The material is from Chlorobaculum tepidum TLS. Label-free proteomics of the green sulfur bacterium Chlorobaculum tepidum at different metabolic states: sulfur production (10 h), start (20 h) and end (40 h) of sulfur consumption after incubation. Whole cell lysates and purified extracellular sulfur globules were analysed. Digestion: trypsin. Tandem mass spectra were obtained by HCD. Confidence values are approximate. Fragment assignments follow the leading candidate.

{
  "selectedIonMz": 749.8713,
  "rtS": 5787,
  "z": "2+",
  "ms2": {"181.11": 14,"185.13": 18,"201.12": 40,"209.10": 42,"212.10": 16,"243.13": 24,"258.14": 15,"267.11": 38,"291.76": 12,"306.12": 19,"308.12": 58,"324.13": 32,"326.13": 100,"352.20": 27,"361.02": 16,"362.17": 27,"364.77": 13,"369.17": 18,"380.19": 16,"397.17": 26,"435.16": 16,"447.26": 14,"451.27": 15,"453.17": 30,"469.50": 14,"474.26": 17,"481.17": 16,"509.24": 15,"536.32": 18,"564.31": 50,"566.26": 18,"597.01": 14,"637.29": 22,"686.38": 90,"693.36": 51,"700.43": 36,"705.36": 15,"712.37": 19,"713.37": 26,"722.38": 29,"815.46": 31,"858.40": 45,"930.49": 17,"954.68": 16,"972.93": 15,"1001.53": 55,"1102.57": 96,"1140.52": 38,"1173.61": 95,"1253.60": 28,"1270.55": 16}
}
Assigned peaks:
* 474.26 = y4+
* 700.43 = y6+
* 815.46 = y7+
* 930.49 = y8+
* 1001.53 = y9+
* 1102.57 = y10+
* 1173.61 = y11+
* 326.13 = b3+
* 397.17 = b4+
* 308.12 = b3-H2O+
* 369.17 = a4+
Match: GMHATADDLLVAER, 99%
Modified residues: none
Molecular formula: C62H103N19O22S
Calculated monoisotopic mass: 1497.7246 Da
Error: +2.3 ppm
Share of listed intensity explained: 35%
Backbone bonds with an ion: 7 of 13
Measured neutral mass: 1497.728 Da
Order taken from the database: G1-H3, V11-R14
Likely co-fragmented peptide: TLHVGEGGM[Oxidation]VITDDKDIYDR (3+, m/z 750.69): b3+ 352.20, b4+ 451.27, y9+ 1140.52, y10+ 1253.60